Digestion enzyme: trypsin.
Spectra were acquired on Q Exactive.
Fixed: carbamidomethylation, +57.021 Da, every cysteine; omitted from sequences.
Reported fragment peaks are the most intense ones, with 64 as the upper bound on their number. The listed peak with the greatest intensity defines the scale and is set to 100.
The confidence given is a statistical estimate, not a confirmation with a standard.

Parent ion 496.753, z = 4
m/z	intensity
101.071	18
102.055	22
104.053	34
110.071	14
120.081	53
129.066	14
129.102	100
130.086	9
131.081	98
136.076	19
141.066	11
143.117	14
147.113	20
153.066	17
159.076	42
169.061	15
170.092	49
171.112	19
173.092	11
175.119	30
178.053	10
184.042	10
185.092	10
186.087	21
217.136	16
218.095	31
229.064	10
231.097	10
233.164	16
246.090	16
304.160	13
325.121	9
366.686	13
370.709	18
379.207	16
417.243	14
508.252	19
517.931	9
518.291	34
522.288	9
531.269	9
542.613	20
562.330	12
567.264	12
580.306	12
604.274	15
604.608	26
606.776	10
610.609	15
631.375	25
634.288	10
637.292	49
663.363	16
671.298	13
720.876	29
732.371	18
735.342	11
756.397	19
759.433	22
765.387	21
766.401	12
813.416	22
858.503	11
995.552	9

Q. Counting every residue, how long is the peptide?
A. 17 residues in total.

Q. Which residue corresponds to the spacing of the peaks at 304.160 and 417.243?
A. A gap of 113.083 fits leucine or isoleucine (L/I), residue mass 113.084.

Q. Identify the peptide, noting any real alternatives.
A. NMIGQDSDKHVQITIER
Confidence: almost certain
Alternatives: nothing close

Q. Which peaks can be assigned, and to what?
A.
101.07  immonium Q
102.06  immonium E
104.05  immonium M
110.07  immonium H
175.12  y1
218.10  a2
229.06  b2-NH3
246.09  b2
304.16  y2
417.24  y3
518.29  y4
542.61  y14^3
562.33  y9^2
580.31  y15^3
604.27  b11-H2O^2
631.38  y5
663.36  y11^2
720.88  y12^2
759.43  y6
813.42  y14^2
858.50  y7
995.55  y8
Likely interfering peptide: SAETEKEMANMKEEFGR, charge 4, m/z 497.48; its peaks: b2 159.08, y3 379.21, y4 508.25, y5 637.29, y6 765.39